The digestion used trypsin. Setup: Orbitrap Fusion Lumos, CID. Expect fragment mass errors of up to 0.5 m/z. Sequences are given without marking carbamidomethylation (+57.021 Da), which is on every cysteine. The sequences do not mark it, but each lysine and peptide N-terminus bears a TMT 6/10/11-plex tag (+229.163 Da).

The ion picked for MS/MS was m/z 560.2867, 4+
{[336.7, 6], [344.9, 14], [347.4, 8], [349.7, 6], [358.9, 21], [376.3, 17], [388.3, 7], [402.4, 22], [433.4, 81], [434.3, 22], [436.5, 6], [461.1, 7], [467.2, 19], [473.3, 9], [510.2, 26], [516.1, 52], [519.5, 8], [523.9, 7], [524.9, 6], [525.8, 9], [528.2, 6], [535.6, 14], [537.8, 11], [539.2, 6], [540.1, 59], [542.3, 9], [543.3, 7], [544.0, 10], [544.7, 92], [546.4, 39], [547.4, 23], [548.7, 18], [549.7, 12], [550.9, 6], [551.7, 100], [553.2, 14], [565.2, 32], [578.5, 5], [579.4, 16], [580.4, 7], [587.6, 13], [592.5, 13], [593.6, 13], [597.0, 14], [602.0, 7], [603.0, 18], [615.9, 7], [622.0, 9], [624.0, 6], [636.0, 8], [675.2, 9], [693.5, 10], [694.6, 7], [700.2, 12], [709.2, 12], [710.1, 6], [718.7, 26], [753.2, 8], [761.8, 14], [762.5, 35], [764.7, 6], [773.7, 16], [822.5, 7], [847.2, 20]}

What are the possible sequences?
TFTHSSSSHSQEM[Oxidation]LGK
Probability: 0.99

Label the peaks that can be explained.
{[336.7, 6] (?), [344.9, 14] (?), [347.4, 8] (y4++), [349.7, 6] (?), [358.9, 21] (b4++), [376.3, 17] (y1), [388.3, 7] (?), [402.4, 22] (b5++), [433.4, 81] (y2), [434.3, 22] (y2 13C), [436.5, 6] (?), [461.1, 7] (?), [467.2, 19] (?), [473.3, 9] (?), [510.2, 26] (?), [516.1, 52] (b12+++), [519.5, 8] (?), [523.9, 7] (?), [524.9, 6] (?), [525.8, 9] (?), [528.2, 6] (?), [535.6, 14] (?), [537.8, 11] (?), [539.2, 6] (?), [540.1, 59] (?), [542.3, 9] (?), [543.3, 7] (?), [544.0, 10] (?), [544.7, 92] (?), [546.4, 39] (y3), [547.4, 23] (?), [548.7, 18] (?), [549.7, 12] (?), [550.9, 6] (?), [551.7, 100] (?), [553.2, 14] (?), [565.2, 32] (b13+++), [578.5, 5] (?), [579.4, 16] (b3), [580.4, 7] (b3 13C), [587.6, 13] (?), [592.5, 13] (b9-H2O++), [593.6, 13] (?), [597.0, 14] (?), [602.0, 7] (?), [603.0, 18] (?), [615.9, 7] (?), [622.0, 9] (?), [624.0, 6] (?), [636.0, 8] (?), [675.2, 9] (y10++), [693.5, 10] (y4), [694.6, 7] (?), [700.2, 12] (?), [709.2, 12] (b11++), [710.1, 6] (?), [718.7, 26] (y11++), [753.2, 8] (?), [761.8, 14] (y12++), [762.5, 35] (?), [764.7, 6] (?), [773.7, 16] (b12++), [822.5, 7] (y5), [847.2, 20] (b13++)}

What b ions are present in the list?
b3, b4, b5, b11, b12 and b13.

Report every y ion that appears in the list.
y1, y2, y3, y4, y5, y10, y11 and y12.